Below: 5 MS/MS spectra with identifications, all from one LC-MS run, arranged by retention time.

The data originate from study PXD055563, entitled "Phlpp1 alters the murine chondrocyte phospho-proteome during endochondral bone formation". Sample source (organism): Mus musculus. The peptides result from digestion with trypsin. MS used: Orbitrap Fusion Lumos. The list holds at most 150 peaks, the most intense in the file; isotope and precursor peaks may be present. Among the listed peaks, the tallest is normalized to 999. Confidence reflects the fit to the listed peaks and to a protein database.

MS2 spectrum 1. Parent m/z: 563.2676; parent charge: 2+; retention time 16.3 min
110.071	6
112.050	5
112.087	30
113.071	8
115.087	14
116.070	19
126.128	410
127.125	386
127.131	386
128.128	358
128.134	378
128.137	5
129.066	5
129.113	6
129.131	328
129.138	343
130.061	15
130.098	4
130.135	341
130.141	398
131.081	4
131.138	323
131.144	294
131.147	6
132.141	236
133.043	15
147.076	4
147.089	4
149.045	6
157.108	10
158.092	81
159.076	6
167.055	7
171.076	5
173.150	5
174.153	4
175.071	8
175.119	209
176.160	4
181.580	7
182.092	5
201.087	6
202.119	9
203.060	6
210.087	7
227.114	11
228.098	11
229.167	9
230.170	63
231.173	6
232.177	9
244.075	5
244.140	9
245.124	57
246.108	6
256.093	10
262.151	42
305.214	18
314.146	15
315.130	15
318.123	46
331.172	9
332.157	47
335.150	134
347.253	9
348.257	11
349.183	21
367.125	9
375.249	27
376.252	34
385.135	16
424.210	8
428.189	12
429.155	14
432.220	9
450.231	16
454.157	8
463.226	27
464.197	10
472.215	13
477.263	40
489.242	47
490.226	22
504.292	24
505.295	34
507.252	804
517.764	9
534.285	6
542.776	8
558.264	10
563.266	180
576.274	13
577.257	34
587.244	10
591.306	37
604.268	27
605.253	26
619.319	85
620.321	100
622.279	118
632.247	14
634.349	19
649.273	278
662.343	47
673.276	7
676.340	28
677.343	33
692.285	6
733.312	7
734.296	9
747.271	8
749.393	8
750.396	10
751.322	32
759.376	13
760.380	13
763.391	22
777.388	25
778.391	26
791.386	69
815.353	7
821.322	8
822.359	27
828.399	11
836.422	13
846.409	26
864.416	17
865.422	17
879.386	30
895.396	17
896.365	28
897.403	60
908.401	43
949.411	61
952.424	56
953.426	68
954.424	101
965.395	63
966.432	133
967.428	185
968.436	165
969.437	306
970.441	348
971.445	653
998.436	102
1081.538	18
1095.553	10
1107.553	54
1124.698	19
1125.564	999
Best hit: (+304.21)-GDGGAEC(+57.02)R
Confidence: probable, 90%
Formula: C37[13C]7H73N13[15N]2O17S
Calculated mass: 1124.5205 Da
Precursor mass error: +0.1 ppm
Taxon: Mus musculus
Order not shown by the fragments: G1-D2
Fragment ions:
112.087  imm R-NH3
126.128  reporter
127.125  reporter
127.131  reporter
128.128  reporter
128.134  reporter
128.137  reporter
129.113  imm R
129.131  reporter
129.138  reporter
130.135  reporter
130.141  reporter
131.138  reporter
131.144  reporter
131.147  reporter
132.141  reporter
133.043  imm C(cam)
157.108  y1-H2O
158.092  y1-NH3
175.119  y1
305.214  intact tag
318.123  y2-NH3
335.150  y2
464.197  y3
477.263  b2
534.285  b3
563.266  parent++
591.306  b4
632.247  y6-NH3
634.349  a5
649.273  y6
662.343  b5
747.271  y7-NH3
763.391  a6
791.386  b6

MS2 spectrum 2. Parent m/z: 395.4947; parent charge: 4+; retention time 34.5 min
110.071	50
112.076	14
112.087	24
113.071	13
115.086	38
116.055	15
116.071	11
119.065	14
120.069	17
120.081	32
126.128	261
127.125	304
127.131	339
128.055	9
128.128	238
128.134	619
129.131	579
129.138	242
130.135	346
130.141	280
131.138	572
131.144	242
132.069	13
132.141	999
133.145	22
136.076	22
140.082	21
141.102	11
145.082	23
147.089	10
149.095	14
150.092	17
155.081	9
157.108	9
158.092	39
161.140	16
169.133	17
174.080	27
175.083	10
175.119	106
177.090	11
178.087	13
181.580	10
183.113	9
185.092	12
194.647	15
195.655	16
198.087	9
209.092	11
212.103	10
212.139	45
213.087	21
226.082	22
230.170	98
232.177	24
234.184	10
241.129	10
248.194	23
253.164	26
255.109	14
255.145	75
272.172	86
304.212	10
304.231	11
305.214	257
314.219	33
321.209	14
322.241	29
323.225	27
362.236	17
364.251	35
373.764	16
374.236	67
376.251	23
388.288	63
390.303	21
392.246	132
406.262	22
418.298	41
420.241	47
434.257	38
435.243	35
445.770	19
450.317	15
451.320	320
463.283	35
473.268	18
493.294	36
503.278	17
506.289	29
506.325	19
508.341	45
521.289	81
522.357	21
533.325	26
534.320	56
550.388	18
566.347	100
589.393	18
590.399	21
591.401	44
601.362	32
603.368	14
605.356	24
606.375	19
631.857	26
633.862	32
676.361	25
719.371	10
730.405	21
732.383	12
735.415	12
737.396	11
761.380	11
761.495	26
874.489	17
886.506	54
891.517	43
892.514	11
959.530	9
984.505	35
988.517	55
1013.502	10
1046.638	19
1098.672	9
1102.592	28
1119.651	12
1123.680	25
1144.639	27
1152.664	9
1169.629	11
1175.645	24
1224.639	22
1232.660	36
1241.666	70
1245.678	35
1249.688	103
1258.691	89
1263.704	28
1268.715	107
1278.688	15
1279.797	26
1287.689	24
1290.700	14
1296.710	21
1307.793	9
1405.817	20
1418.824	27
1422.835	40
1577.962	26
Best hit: (+304.21)-IDREGK(+304.21)PR
Confidence: probable, 90%
Formula: C56[13C]14H121N17[15N]4O19
Calculated mass: 1577.9499 Da
Precursor mass error: -0.1 ppm
Taxon: Mus musculus
Order not shown by the fragments: G5-K6
Fragment ions:
112.087  imm R-NH3
126.128  reporter
127.125  reporter
127.131  reporter
128.128  reporter
128.134  reporter
129.131  reporter
129.138  reporter
130.135  reporter
130.141  reporter
131.138  reporter
131.144  reporter
132.141  reporter
133.145  reporter
157.108  y1-H2O
158.092  y1-NH3
175.119  y1
255.145  y2-NH3
272.172  y2
305.214  intact tag
390.303  a1
418.298  b1
445.770  y5++
533.325  b2
761.495  y4
1046.638  y6
1144.639  y7-NH3
1279.797  a6
1307.793  b6

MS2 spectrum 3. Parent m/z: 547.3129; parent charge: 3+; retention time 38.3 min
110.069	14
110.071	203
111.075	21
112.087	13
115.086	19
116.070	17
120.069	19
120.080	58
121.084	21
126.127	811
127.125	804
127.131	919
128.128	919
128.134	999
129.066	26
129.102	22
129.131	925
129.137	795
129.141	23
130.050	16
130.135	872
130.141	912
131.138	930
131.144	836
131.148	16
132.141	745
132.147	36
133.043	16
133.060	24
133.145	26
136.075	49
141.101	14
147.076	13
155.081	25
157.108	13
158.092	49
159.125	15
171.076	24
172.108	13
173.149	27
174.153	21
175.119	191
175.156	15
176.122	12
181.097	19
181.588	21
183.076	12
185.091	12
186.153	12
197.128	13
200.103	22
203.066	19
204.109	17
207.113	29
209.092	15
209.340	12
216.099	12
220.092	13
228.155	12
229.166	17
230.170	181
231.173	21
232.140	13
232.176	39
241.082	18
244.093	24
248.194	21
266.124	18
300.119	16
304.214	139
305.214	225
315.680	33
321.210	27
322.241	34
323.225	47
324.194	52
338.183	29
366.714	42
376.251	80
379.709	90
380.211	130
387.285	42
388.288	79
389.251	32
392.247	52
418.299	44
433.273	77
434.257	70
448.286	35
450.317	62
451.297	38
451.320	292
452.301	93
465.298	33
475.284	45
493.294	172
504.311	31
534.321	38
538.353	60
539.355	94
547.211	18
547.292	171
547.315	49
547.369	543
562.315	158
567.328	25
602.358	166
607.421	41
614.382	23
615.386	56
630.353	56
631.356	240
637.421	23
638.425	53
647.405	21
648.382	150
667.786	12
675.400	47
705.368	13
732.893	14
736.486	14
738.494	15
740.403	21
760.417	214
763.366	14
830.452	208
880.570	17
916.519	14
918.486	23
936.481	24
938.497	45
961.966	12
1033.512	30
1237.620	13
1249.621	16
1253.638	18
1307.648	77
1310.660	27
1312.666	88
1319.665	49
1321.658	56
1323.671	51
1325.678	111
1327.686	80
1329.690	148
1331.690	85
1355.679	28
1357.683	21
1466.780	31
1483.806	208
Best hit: (+304.21)-QELQDDK(+304.21)R
Confidence: probable, 90%
Formula: C57[13C]14H120N16[15N]4O23
Calculated mass: 1638.9186 Da
Precursor mass error: -1.1 ppm
Taxon: Mus musculus
Order not shown by the fragments: Q4-D5
Fragment ions:
112.087  imm R-NH3
126.127  reporter
127.125  reporter
127.131  reporter
128.128  reporter
128.134  reporter
129.131  reporter
129.137  reporter
129.141  reporter
130.135  reporter
130.141  reporter
131.138  reporter
131.144  reporter
131.148  reporter
132.141  reporter
132.147  reporter
133.145  reporter
157.108  y1-H2O
158.092  y1-NH3
175.119  y1
176.122  y1 isotope
304.214  y2++
305.214  intact tag
433.273  b1
534.321  a2
547.315  parent+++
562.315  b2
607.421  y2
647.405  a3
675.400  b3
918.486  b5
1033.512  b6

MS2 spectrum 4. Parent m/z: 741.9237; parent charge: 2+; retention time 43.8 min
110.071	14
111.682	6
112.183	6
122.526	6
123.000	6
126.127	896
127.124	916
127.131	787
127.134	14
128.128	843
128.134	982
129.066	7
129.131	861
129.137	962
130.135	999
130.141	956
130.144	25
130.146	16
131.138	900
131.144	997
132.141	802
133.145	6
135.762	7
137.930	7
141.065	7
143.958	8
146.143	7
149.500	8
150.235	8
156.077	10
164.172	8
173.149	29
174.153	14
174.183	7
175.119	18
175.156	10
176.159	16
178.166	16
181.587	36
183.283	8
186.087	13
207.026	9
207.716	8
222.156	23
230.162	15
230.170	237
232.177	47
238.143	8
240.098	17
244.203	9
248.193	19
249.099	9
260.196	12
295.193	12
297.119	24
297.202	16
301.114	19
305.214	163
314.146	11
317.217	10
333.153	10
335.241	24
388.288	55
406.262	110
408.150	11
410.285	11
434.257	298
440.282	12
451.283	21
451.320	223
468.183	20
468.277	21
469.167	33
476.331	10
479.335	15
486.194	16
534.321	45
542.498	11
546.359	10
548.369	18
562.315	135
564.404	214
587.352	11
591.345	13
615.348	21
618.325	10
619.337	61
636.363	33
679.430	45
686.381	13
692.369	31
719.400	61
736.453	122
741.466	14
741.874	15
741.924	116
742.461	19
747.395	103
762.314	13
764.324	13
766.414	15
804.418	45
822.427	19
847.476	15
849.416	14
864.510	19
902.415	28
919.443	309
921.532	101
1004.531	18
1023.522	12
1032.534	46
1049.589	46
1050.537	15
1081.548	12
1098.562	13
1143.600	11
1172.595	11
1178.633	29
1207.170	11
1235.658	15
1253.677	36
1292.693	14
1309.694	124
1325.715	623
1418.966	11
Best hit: (+304.21)-EQGQGDLK(+304.21)
Confidence: confident, 99%
Formula: C51[13C]14H109N13[15N]4O21
Calculated mass: 1481.8335 Da
Precursor mass error: -0.4 ppm
Taxon: Mus musculus
Order not shown by the fragments: none
Fragment ions:
126.127  reporter
127.124  reporter
127.131  reporter
127.134  reporter
128.128  reporter
128.134  reporter
129.131  reporter
129.137  reporter
130.135  reporter
130.141  reporter
130.144  reporter
130.146  reporter
131.138  reporter
131.144  reporter
132.141  reporter
133.145  reporter
186.087  QG internal
301.114  QGD internal
305.214  intact tag
314.146  QGQ internal
406.262  a1
434.257  b1
451.320  y1
534.321  a2
562.315  b2
564.404  y2
591.345  a3
619.337  b3
679.430  y3
719.400  a4
736.453  y4
741.924  parent++
747.395  b4
804.418  b5
847.476  y5-NH3
864.510  y5
902.415  b6-NH3
919.443  b6
921.532  y6
1004.531  a7
1032.534  b7
1049.589  y7

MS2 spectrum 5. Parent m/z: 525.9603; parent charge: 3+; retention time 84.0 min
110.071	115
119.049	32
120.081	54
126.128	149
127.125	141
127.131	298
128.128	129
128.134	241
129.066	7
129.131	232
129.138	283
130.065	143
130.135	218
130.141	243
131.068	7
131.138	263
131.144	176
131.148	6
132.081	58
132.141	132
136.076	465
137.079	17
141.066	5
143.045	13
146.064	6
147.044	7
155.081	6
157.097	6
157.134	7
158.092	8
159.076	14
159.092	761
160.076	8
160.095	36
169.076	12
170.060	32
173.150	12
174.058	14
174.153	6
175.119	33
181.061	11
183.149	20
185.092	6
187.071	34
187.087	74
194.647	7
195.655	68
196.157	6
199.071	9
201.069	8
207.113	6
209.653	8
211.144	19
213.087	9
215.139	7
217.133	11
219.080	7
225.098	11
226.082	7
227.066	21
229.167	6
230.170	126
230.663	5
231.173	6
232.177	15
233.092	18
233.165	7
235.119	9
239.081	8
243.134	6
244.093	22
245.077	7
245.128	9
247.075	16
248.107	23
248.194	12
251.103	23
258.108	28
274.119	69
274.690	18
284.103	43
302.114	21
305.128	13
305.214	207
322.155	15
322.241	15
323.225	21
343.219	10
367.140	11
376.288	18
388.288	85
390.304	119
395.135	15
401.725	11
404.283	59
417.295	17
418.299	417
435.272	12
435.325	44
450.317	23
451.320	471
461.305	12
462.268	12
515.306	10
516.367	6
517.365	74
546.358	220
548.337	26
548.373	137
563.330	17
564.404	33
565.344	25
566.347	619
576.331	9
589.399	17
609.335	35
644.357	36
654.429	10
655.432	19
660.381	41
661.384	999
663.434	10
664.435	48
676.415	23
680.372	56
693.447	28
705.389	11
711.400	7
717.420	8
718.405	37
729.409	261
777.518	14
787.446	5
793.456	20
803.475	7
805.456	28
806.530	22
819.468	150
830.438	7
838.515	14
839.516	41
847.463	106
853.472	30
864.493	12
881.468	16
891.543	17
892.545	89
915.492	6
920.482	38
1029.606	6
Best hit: (+304.21)-IQDWYDK(+304.21)
Confidence: confident, 99%
Formula: C61[13C]14H112N12[15N]4O20
Calculated mass: 1574.8590 Da
Precursor mass error: +0.1 ppm
Taxon: Homo sapiens
Order not shown by the fragments: none
Fragment ions:
126.128  reporter
127.125  reporter
127.131  reporter
128.128  reporter
128.134  reporter
129.131  reporter
129.138  reporter
130.135  reporter
130.141  reporter
131.138  reporter
131.144  reporter
131.148  reporter
132.141  reporter
136.076  imm Y
137.079  imm Y isotope
159.092  imm W
160.095  imm W isotope
244.093  QD internal
274.119  DW-CO internal
302.114  DW internal
305.214  intact tag
390.304  a1
418.299  b1
451.320  y1
546.358  b2
548.337  y2-H2O
566.347  y2
644.357  b3-NH3
661.384  b3
711.400  y3-H2O
729.409  y3
819.468  a4
830.438  b4-NH3
847.463  b4
915.492  y4
Another precursor seems to contribute: (+304.21)-VLFLDHPK(+304.21), 3+, precursor 526.33. Ions: b2 517.365, y2 548.373, b3 664.435, b4 777.518, b5 892.545, b6 1029.606